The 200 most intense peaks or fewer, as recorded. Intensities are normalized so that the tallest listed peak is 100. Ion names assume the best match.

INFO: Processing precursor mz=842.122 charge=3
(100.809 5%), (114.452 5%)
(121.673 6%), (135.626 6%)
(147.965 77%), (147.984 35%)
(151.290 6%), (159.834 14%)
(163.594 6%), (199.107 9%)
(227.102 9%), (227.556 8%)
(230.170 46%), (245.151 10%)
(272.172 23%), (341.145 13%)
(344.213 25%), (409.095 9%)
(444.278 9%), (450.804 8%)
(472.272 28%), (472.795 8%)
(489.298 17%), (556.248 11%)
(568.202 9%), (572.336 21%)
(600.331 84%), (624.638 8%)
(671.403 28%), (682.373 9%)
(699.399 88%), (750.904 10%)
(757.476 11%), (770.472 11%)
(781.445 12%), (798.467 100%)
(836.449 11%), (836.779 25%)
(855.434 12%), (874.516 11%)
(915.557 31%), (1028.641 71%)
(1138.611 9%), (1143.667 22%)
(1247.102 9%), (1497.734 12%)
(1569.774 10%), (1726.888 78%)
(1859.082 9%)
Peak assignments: 272.172 -> y2+, 915.557 -> y6+, 1028.641 -> y7+, 1143.667 -> y8+, 572.336 -> y8++, 750.904 -> y11++, 1726.888 -> y13+, 344.213 -> b1+, 472.272 -> b2+, 600.331 -> b3+, 699.399 -> b4+, 798.467 -> b5+, 1138.611 -> b8+, 855.434 -> y13-NH3++, 682.373 -> b4-NH3+, 781.445 -> b5-NH3+, 444.278 -> a2+, 671.403 -> a4+, 770.472 -> a5+, 836.449 -> p-NH3+++, 199.107 -> int. PE-CO, 227.102 -> int. PE, 341.145 -> int. PEN, 230.170 -> intact tag, 836.779 -> p-NH3+++ M+1
Peptide candidates:
1) [+229.1629]-NQQVVPENNEDLGQTK[+229.1629]PR	0.99
Modifications: a TMT 6/10/11-plex tag on the N-terminus and a TMT 6/10/11-plex tag on K16 | Chemical formula: C101[13C]8H180N30[15N]2O36 | Theoretical neutral mass: 2523.3447 Da | Bond coverage: 11 of 17 | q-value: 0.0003 | Species: Canis lupus | Precursor neutral mass: 2523.344 Da | Order not shown by the fragments: P6-E7, N9-E10, G13-K16, P17-R18

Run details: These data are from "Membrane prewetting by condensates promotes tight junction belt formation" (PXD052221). This sample is of Canis lupus familiaris origin. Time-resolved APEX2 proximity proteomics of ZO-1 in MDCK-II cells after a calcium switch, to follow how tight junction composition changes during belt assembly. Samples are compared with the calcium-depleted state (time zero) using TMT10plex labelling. The sample: strain: MDCK-II. Digestion of the proteins employed trypsin. Note that the instrument was Orbitrap Fusion Lumos.